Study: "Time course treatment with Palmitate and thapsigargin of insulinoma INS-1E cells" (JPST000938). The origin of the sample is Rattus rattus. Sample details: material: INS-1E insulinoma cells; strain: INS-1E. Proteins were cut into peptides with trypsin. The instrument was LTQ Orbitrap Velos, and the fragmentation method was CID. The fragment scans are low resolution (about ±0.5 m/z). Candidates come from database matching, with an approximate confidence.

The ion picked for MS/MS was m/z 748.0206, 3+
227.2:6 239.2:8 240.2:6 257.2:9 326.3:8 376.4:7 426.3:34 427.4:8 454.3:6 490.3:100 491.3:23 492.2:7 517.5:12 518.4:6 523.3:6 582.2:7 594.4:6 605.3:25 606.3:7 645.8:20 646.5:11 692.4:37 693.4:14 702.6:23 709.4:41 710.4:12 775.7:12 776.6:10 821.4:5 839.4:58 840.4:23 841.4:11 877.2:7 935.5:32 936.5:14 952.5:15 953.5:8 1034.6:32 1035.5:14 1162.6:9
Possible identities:
  [+304.2054]-AM[+15.9949]ADPEVQQIM[+31.9898]SDPAMR (45%)
  [+304.2054]-AM[+15.9949]ADPEVQQIMSDPAM[+31.9898]R (40%)
  none of these (15%)
Too few site-determining ions to place the modification firmly.
Neutral mass: 2241.040 Da
Assigned peaks (first sequence):
- b1, 376.4
- b2, 523.3
- b3, 594.4
- y10²⁺, 605.3
- b10²⁺, 702.6
- b4, 709.4
- b4 M+1, 710.4
- y7-H2O, 821.4
- y7, 839.4
- y7 M+1, 840.4
- b6, 935.5
- b6 M+1, 936.5
- y8, 952.5
- y8 M+1, 953.5
- b7 or b16²⁺, 1034.6
- b8, 1162.6